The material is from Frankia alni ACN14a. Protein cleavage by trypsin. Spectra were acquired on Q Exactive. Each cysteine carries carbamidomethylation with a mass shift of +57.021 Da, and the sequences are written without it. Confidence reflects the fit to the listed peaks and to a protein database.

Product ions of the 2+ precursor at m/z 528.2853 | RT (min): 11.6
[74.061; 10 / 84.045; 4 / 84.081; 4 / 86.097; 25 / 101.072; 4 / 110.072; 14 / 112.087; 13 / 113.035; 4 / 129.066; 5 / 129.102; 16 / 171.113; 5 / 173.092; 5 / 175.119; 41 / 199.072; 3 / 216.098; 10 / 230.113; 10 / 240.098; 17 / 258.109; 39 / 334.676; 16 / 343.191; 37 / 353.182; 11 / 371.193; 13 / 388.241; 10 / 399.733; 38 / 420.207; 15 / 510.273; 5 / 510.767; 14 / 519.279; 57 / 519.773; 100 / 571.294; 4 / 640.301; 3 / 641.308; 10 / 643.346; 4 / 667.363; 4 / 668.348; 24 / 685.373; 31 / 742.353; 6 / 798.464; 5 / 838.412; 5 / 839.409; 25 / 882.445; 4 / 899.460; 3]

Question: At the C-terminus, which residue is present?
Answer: Arginine, i.e. R.

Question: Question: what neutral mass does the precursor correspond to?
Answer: The value is 1054.556 Da, the product of (m/z − 1.00728) and 2.

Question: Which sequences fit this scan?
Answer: QELPAEGRR
Reliability: highly likely
Alternative assignments: none found

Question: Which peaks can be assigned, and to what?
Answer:
* 84.045 = immonium E-H2O
* 86.097 = immonium L/I
* 101.072 = a1+
* 112.087 = immonium R-NH3
* 175.119 = y1+
* 230.113 = a2+
* 240.098 = b2-H2O+
* 258.109 = b2+
* 334.676 = y6-NH3++
* 343.191 = y6++
* 353.182 = b3-H2O+
* 371.193 = b3+
* 388.241 = y3+
* 399.733 = y7++
* 519.279 = parent-H2O++
* 519.773 = parent-NH3++
* 571.294 = y5-NH3+
* 667.363 = y6-H2O+
* 668.348 = y6-NH3+
* 685.373 = y6+
* 798.464 = y7+

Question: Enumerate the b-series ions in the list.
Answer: b2 and b3.

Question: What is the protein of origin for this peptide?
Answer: MutT/nudix family protein (FRAAL4909, Q0RG39), residues 33 to 41.

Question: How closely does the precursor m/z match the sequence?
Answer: The computed m/z is 528.2833; the error is therefore +3.9 ppm.